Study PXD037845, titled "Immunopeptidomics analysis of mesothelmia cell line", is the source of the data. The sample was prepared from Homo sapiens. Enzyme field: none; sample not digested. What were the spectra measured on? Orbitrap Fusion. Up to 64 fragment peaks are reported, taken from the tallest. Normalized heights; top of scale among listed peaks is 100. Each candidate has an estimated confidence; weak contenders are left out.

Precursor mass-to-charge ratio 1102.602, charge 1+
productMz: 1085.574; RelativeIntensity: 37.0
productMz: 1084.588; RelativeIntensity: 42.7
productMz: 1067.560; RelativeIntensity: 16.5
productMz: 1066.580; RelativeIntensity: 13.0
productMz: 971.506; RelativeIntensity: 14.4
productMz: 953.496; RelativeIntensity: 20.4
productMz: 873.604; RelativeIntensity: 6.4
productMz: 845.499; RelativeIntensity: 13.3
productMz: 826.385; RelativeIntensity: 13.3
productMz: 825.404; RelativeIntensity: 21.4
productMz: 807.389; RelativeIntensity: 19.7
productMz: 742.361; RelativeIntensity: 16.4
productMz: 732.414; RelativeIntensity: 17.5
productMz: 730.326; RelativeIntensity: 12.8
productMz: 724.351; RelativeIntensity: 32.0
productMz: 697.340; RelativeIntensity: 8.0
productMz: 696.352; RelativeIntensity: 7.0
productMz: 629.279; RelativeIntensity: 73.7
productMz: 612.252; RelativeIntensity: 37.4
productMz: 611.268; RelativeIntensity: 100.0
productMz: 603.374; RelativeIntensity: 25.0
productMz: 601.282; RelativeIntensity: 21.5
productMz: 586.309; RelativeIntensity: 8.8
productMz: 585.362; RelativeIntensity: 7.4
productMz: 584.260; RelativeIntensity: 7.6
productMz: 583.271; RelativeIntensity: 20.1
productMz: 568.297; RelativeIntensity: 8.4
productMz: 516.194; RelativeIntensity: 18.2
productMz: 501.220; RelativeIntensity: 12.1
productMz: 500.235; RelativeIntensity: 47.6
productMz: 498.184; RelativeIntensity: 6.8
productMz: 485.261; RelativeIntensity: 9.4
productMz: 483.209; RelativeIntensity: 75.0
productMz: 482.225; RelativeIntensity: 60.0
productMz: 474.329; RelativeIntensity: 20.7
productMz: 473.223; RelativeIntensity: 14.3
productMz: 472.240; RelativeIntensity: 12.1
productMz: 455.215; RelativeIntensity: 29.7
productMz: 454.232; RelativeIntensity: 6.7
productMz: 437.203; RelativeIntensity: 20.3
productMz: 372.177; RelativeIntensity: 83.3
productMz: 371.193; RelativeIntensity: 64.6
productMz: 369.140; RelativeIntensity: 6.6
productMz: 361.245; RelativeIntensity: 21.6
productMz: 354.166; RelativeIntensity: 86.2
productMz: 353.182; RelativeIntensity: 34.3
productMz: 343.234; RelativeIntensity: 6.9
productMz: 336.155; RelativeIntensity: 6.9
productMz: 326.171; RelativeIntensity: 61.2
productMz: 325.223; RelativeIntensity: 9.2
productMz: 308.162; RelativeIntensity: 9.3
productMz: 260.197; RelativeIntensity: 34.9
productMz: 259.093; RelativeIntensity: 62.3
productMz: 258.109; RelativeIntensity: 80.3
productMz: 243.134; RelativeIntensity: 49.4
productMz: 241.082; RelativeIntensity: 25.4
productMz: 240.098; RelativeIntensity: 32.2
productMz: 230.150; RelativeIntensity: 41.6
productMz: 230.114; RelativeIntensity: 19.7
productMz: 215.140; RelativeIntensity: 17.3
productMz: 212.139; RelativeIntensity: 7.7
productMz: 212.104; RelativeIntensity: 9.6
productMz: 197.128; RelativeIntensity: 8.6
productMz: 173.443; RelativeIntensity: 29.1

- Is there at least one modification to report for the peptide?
  Nope.

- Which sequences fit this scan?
  QEIEELTKI
Certainty: 99%

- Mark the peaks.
  y2 (260.20) | y3 (361.25) | y4 (474.33) | y5 (603.37) | y6 (732.41) | y7 (845.50) | b2 (258.11) | b3 (371.19) | b4 (500.24) | b5 (629.28) | b6 (742.36) | b8 (971.51) | y3-H2O (343.23) | y5-H2O (585.36) | b4-H2O (482.23) | b4-NH3 (483.21) | b5-H2O (611.27) | b5-NH3 (612.25) | b6-H2O (724.35) | b7-H2O (825.40) | b7-NH3 (826.39) | b8-H2O (953.50) | a2 (230.11) | a4 (472.24) | a5 (601.28) | p-H2O (1084.59) | p-NH3 (1085.57) | internal-LT-H2O (197.13) | internal-TK-H2O (212.14) | internal-LT (215.14) | internal-TK (230.15) | internal-EE-H2O (241.08) | internal-EI (243.13) | internal-EE (259.09) | internal-EIE-H2O (354.17) | internal-EIE (372.18) | internal-EELT (473.22) | internal-IEEL (485.26) | internal-EIEE (501.22)